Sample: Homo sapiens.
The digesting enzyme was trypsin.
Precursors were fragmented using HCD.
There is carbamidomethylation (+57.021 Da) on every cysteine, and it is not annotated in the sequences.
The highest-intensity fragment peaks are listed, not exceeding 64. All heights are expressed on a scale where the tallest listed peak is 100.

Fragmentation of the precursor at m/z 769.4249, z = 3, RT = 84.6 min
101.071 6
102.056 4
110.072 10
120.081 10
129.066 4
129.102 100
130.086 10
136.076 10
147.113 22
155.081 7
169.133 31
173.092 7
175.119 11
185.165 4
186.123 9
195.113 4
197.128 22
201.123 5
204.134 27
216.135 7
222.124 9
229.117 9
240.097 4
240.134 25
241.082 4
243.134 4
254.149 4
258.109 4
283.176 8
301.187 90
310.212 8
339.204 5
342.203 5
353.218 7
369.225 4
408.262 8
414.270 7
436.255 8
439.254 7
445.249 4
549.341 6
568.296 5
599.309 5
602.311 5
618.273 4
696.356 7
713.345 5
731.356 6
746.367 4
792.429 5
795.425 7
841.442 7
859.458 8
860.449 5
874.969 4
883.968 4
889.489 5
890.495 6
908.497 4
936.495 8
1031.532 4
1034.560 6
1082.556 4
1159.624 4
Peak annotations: 129.102: y1-H2O | 301.187: y3 | 204.134: y2 | 240.134: b2 | 147.113: y1 | 130.086: y1-NH3 | 186.123: y2-H2O | 222.124: b2-H2O | 436.255: b4 | 310.212: int(PVL) | 408.262: a4 | 283.176: y3-H2O | 439.254: int(PVLE) | 414.270: y4 | 696.356: int(PVLEEQ) | 101.071: Q immonium | 549.341: b5 | 568.296: int(PVLEE) | 342.203: int(VLE) | 1159.624: y11 | 1031.532: y10 | 102.056: E immonium
Proposed peptide: [Gln->pyro-Glu]-QKPVLEEQVIKESDASKIPGK
Probability: 99%
PTMs: cyclisation to pyroglutamate on the N-terminus | Elemental formula: C102H172N26O34 | Calculated mass: 2305.2529 Da | Backbone bonds with an ion: 9 of 20 | Species: Homo sapiens